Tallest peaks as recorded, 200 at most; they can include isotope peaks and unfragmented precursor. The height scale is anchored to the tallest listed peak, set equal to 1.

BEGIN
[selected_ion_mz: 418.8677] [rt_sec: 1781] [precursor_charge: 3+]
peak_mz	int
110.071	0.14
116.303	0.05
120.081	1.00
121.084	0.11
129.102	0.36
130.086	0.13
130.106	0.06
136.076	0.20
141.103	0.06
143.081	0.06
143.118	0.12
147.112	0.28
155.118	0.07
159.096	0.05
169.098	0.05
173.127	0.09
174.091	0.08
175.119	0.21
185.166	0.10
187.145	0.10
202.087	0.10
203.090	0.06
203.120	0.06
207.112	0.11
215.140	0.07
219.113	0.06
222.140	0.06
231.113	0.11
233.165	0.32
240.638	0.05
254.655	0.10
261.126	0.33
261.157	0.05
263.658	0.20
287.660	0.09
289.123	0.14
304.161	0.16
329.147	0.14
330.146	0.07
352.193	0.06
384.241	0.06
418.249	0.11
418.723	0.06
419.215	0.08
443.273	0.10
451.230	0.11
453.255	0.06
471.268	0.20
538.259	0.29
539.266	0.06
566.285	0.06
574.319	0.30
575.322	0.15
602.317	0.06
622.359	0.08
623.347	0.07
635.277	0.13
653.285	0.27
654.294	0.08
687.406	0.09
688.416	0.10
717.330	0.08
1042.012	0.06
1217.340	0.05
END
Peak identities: y1 175.119 | y2 304.161 | y3 451.230 | y4 538.259 | y5 653.285 | b4 384.241 | b5 471.268 | b6 602.317 | b7 717.330 | y4-17^2 261.126 | y5-18 635.277 | b5-18 453.255 | a5 443.273 | imm F 120.081 | imm F M+1 121.084 | y4 M+1 539.266 | y5 M+1 654.294
Proposed sequence: GRLGSMDSFER - almost certain
Mods: none
Formula: C51H83N17O18S
Theoretical neutral mass: 1253.5823 Da
Precursor mass error: -0.8 ppm
Bond coverage: 7 of 10
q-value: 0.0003
From protein: TBC1 domain family member 4 (Tbc1d4, Q8BYJ6)
Precursor neutral mass: 1253.581 Da
Residues whose order the peaks leave open: G1-G4

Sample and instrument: Species in the dataset: Homo sapiens and Mus musculus. Sample conditions: strain: C57BL/6; material: cerebellum; genotype: wild type; extract: whole tissue lysate (8 M urea); method: Orbitrap Exploris 480. Protein digestion was performed with trypsin. The spectra were recorded with HCD fragmentation.